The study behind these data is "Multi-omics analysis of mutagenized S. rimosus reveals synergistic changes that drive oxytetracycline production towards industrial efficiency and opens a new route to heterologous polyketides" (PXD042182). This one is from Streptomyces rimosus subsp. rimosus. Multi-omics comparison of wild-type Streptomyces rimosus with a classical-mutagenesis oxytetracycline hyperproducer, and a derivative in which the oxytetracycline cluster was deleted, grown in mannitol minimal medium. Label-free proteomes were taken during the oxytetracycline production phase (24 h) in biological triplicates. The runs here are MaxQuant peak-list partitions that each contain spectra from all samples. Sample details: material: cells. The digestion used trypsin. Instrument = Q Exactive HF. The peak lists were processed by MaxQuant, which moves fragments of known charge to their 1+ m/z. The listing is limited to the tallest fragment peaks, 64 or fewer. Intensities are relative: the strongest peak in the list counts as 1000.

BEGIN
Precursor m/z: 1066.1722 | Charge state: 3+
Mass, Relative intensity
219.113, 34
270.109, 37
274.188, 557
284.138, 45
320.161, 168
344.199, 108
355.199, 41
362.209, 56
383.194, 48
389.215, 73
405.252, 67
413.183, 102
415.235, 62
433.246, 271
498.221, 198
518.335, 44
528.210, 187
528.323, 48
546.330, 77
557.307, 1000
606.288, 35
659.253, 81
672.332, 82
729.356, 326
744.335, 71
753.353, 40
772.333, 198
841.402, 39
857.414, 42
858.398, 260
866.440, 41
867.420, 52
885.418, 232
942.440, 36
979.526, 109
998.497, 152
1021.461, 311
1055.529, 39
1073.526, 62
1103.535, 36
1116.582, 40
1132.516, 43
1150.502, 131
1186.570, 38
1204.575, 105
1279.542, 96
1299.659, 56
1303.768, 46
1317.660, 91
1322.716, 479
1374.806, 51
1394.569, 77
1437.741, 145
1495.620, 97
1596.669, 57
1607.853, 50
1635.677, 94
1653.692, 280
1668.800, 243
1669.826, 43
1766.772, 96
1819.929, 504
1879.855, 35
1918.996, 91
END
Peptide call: ITFALPWEDMLLLGTTDEEYEGDPADVR
Probability correct: 99%
Could also be: -
Monoisotopic mass: 3195.4958 Da
Intensity explained: 66%
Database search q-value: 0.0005
Protein match: Aerobic glycerol-3-phosphate dehydrogenase (glpD2, A0ABY3ZA67)
Observed mass: 3195.495 Da
Labelled peaks: 219.113 [internal FA], 270.109 [internal GDP], 274.188 [y2], 284.138 [internal PW], 320.161 [internal TFA], 344.199 [b3-H2O], 362.209 [b3], 383.194 [internal PADV], 389.215 [y3], 405.252 [a4], 413.183 [internal PWE], 415.235 [b4-H2O], 433.246 [b4], 518.335 [a5], 528.210 [internal PWED], 528.323 [b5-H2O], 546.330 [b5], 557.307 [y5], 659.253 [internal PWEDM], 672.332 [y6], 729.356 [y7], 772.333 [internal PWEDML], 858.398 [y8], 1021.461 [y9], 1055.529 [b9-H2O], 1073.526 [b9], 1150.502 [y10], 1186.570 [b10-H2O], 1204.575 [b10], 1279.542 [y11], 1299.659 [b11-H2O], 1317.660 [b11], 1394.569 [y12], 1495.620 [y13], 1596.669 [y14], 1635.677 [y15-H2O], 1653.692 [y15], 1766.772 [y16], 1879.855 [y17]